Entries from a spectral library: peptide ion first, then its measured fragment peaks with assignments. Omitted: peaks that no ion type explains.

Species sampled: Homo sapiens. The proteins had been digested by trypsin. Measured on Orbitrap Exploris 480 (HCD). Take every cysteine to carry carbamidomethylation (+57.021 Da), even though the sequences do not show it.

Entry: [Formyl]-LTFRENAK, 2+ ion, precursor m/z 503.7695
• 129.102 (100%) <y1-H2O>
• 789.387 (83%) <b6>
• 832.431 (81%) <a7>
• 147.113 (77%) <y1>
• 130.086 (65%) <y1-NH3>
• 860.428 (50%) <b7>
• 120.081 (36%) <imm. F>
• 675.345 (30%) <b5>
• 218.149 (27%) <y2>
• 495.260 (27%) <p-NH3(2+)>
• 764.403 (23%) <y6>
• 747.380 (22%) <y6-NH3>
• 546.305 (18%) <b4>
• 761.398 (18%) <a6>
• 433.233 (14%) <y7(2+)>
• 494.763 (14%) <p-H2O(2+)>
• 600.309 (12%) <y5-NH3>
• 617.336 (12%) <y5>
• 647.350 (11%) <a5>
• 114.091 (11%) <a1>
• 243.134 (10%) <b2>
• 386.191 (10%) <b6-H2O(2+)>
• 332.193 (8%) <y3>
• 461.233 (8%) <y4>
• 200.139 (8%) <y2-H2O>
• 215.139 (7%) <a2>
• 225.123 (7%) <b2-H2O>
• 201.122 (6%) <y2-NH3>
• 382.705 (6%) <y6(2+)>
• 771.376 (5%) <b6-H2O>
• 315.168 (5%) <y3-NH3>
• 372.195 (5%) <b3-H2O>
• 424.716 (5%) <y7-NH3(2+)>
• 443.226 (5%) <y4-H2O>
• 843.410 (5%) <b7-NH3>
• 842.419 (5%) <b7-H2O>
P(correct): 90%